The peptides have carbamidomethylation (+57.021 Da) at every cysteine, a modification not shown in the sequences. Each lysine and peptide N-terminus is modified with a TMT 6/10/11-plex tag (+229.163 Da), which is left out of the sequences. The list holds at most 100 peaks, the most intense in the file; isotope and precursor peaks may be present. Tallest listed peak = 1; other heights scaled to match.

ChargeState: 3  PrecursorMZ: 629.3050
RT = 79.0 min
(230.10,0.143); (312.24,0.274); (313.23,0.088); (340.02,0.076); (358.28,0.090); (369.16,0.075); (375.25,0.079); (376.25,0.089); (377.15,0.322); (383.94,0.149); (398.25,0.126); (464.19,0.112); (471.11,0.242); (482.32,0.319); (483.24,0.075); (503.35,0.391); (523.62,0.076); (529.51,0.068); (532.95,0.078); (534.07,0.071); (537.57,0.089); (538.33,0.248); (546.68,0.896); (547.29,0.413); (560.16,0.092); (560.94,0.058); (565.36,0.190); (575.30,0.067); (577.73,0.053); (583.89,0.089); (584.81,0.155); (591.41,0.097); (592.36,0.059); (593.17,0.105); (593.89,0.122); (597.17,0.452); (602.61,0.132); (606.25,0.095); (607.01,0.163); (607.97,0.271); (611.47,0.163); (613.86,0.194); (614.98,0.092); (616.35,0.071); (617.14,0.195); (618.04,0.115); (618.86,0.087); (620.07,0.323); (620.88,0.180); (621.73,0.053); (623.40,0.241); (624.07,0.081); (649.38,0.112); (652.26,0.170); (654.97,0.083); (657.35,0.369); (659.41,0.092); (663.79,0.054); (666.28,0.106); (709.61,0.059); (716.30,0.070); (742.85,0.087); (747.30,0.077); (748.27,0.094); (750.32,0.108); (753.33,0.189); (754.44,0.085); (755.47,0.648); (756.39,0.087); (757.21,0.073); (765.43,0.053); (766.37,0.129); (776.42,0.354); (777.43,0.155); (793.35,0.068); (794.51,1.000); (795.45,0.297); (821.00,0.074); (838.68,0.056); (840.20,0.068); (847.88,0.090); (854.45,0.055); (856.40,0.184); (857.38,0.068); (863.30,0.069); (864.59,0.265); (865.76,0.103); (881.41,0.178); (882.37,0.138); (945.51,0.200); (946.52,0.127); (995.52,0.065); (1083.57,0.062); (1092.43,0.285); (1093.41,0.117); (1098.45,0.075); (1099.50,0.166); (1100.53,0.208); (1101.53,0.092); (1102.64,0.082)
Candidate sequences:
#1 QIWHPNQTCDMAR - confident
Formula: C77[13C]4H125N24[15N]O23S2 | Error: +0.3 ppm | Backbone bonds with an ion: 10 of 12 | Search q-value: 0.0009 | Source protein: E3 ubiquitin-protein ligase RNF19B (RNF19B, Q6ZMZ0) | Position in protein: 243-255 | Organism: Homo sapiens | Residues the ladder does not order: I2-W3, C9-D10
Ions assigned: 358.28 (b1); 377.15 (y3); 503.35 (b6++); 546.68 (y9++); 623.40 (precursor-H2O+++); 652.26 (y5); 657.35 (b3); 753.33 (y6); 754.44 (y6 iso1); 755.47 (b10++); 776.42 (b4-H2O); 794.51 (b4); 795.45 (b4 iso1); 821.00 (b11++); 856.40 (b12++); 863.30 (y7-H2O); 881.41 (y7); 995.52 (y8); 1092.43 (y9); 1093.41 (y9 iso1)

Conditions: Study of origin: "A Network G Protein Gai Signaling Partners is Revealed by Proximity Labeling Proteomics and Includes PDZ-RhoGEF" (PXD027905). In terms of species, the sample is from Homo sapiens. Digestion enzyme: trypsin. The spectra come from Orbitrap Fusion, and fragmentation was by CID. Fragments were measured at unit resolution, so match them within 0.5 m/z.